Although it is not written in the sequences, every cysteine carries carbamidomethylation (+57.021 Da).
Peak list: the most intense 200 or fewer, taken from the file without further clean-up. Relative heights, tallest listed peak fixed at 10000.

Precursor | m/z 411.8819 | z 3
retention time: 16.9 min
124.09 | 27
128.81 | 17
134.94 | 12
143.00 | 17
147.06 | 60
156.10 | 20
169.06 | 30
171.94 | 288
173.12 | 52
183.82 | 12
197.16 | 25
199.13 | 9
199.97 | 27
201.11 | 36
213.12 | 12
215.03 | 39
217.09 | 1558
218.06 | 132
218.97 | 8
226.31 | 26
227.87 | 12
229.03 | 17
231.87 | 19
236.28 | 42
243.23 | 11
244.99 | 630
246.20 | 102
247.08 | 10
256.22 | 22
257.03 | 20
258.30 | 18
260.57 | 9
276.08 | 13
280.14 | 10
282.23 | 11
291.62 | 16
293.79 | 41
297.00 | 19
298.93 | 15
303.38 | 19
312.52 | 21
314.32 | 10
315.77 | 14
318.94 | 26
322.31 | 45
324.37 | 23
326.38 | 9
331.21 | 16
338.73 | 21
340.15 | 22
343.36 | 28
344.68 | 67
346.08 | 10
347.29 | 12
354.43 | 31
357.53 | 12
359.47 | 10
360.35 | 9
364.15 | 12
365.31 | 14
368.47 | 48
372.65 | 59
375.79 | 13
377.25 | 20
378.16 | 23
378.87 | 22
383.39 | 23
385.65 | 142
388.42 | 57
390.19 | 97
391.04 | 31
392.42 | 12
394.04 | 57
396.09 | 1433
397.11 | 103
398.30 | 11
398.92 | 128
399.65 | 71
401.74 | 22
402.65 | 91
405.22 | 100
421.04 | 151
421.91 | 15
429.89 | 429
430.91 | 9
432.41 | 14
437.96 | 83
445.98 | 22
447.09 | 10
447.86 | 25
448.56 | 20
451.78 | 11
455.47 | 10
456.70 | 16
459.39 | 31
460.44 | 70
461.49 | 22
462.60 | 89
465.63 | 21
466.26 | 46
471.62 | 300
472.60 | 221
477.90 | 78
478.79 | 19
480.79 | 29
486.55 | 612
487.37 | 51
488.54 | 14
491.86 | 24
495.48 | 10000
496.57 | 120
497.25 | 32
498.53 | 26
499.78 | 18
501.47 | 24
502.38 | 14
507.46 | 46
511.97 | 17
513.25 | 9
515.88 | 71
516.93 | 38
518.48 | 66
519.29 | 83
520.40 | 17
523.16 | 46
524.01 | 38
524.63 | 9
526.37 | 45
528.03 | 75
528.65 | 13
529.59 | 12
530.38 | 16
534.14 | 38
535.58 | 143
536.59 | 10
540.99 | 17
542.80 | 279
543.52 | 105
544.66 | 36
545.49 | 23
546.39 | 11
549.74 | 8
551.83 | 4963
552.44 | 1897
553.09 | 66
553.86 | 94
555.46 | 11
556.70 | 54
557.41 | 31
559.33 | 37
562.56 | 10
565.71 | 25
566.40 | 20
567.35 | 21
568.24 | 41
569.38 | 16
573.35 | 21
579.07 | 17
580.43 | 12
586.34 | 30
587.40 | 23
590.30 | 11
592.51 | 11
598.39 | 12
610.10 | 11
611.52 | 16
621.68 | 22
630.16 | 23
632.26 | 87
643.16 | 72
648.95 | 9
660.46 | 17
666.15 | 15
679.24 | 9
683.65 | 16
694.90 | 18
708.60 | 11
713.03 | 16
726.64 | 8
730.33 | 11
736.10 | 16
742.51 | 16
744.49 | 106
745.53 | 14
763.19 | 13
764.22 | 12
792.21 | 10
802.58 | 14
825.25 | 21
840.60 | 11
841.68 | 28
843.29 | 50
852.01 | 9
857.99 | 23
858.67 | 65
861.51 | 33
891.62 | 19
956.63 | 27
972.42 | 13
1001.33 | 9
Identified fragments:
471.62	y4
429.89	y8²⁺
495.48	y9²⁺
551.83	y10²⁺
244.99	b2
542.80	y10-H2O²⁺
217.09	a2
Best match: MLMNTGDKPVK (confident)
Modifications: none
Monoisotopic mass: 1232.6257 Da
Bonds covered: 4 of 10
Neutral mass: 1232.624 Da
Residues whose order the peaks leave open: N4-D7, K8-K11

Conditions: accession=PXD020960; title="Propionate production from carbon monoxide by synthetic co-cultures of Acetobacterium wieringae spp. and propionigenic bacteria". Organisms in this study: Acetobacterium wieringae and Anaerotignum neopropionicum DSM 3847. Recorded for this sample: strain: Acetobacterium wieringae strain JM + Anaerotignum neopropionicum DSM 3847; material: cell pellet; treatment: carbon monoxide with 20 mM acetate; medium: basal medium with 1 mM formate, 0.1 g/L yeast extract, 20 mM acetate, CO/N2/CO2 (50:30:20) headspace; time: day 15; extract: SDS lysate, in-gel trypsin digest; fraction: gel slice 2. Digestion of the proteins employed trypsin. Spectra were recorded on LTQ Orbitrap using CID fragmentation. Fragment m/z values are accurate only to about 0.5.